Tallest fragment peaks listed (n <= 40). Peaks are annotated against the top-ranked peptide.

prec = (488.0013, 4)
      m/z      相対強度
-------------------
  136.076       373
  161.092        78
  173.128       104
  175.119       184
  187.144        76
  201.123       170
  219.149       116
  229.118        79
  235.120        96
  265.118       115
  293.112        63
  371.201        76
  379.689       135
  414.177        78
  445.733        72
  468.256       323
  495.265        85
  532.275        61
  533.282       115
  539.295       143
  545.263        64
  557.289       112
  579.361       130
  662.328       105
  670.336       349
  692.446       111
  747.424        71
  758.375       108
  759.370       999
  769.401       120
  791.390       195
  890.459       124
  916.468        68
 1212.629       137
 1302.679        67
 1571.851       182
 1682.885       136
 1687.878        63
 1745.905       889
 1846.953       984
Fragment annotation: y6 at 791.390, y7 at 890.459, y7^2 at 445.733, y8^2 at 495.265, y11 at 1302.679, b2 at 293.112, b13^2 at 759.370, a2 at 265.118, imm Y at 136.076
Call: YEEPKDVVVVEETERK
Estimated confidence: probable
Modifications: none; Chemical formula: C85H137N21O31; Theoretical neutral mass: 1947.9789 Da; Error: -1.5 ppm; Explained intensity: 28%; Cleavages seen: 6 of 15; Taxon: Nematostella vectensis

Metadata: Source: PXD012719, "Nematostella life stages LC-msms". Organism(s): Nematostella vectensis. Proteins were proteolysed with trypsin. MS instrument: Q Exactive. Processing: isotope clusters collapsed and converted to charge 1; other peaks left as measured.